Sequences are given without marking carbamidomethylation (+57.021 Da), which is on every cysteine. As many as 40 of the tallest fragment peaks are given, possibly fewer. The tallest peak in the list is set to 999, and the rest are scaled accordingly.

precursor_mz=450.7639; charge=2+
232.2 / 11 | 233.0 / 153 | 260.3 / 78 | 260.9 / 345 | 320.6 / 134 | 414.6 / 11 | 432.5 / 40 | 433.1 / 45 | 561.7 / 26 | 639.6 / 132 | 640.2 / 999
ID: LFPDLAPK
Estimated confidence: 60%
What each peak is: 640.2 (y(6)); 320.6 (y(6)^2); 260.9 (b(2)); 233.0 (a(2))

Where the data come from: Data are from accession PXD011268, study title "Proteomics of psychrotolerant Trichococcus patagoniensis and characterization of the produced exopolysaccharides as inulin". The sample was sourced from Trichococcus patagoniensis. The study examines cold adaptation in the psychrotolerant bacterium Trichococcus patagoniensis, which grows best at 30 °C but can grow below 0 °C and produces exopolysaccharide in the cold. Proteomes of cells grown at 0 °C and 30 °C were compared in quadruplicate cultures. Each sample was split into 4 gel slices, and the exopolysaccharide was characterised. Experimental condition: strain: DSM 18806T; material: cells; treatment: growth at 30 °C; extract: French press lysate, in-gel tryptic digest; fraction: gel slice d. Protease for the digest: trypsin. Setup: LTQ Orbitrap, CID. Fragment masses are of low resolution, good to about 0.5 m/z.